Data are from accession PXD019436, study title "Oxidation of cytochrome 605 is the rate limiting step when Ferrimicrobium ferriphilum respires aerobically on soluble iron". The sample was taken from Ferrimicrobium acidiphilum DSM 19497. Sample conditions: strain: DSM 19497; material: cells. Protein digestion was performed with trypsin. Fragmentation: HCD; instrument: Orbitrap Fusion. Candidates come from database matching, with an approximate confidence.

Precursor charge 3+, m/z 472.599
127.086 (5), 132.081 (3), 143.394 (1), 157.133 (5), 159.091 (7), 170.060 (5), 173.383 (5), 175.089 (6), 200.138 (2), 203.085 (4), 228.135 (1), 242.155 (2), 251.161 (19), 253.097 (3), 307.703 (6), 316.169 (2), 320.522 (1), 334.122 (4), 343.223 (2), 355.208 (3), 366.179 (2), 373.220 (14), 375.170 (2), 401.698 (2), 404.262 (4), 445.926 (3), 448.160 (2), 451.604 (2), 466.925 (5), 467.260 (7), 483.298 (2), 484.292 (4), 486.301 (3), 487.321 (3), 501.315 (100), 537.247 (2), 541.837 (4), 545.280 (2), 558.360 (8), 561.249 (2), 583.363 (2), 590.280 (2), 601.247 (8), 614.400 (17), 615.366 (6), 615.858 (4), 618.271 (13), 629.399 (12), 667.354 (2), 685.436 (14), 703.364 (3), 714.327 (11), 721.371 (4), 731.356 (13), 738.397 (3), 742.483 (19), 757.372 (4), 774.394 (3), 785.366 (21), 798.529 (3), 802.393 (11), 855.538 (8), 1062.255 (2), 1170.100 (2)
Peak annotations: 159.09: Imm-W; 200.14: NL-CO internal; 228.14: NL internal; 242.16: y4-H2O++; 251.16: y4++; 307.70: y5++; 334.12: b2; 343.22: y6++; 355.21: PTR internal; 375.17: M[Oxidation]NL internal; 404.26: y3; 466.93: parent-NH3+++; 467.26: parent-NH3+++ isotope; 484.29: y4-NH3; 501.32: y4; 541.84: y10++; 561.25: b4; 590.28: a5; 601.25: b5-NH3; 614.40: y5; 618.27: b5; 667.35: b6-CH4SO; 685.44: y6; 703.36: a6; 714.33: b6-NH3; 731.36: b6; 738.40: b7-CH4SO; 774.39: a7; 785.37: b7-NH3; 802.39: b7; 855.54: y8
Leading candidate: WM[Oxidation]NLGLALPTRK - very high
Modified residues: oxidation on M2; Molecular formula: C64H106N18O16S; Calculated monoisotopic mass: 1414.7755 Da; Matched intensity: 68%; Bonds covered: 7 of 11; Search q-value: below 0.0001; Source protein: Multiple sugar-binding protein (msmE, A0A0D8FU92); Protein's organism: Ferrimicrobium acidiphilum; Neutral mass: 1414.775 Da
Probable co-eluting peptide: AMLAAALGVK (2+), giving 203.09: b2; 316.17: b3; 487.32: y5; 558.36: y6; 629.40: y7; 742.48: y8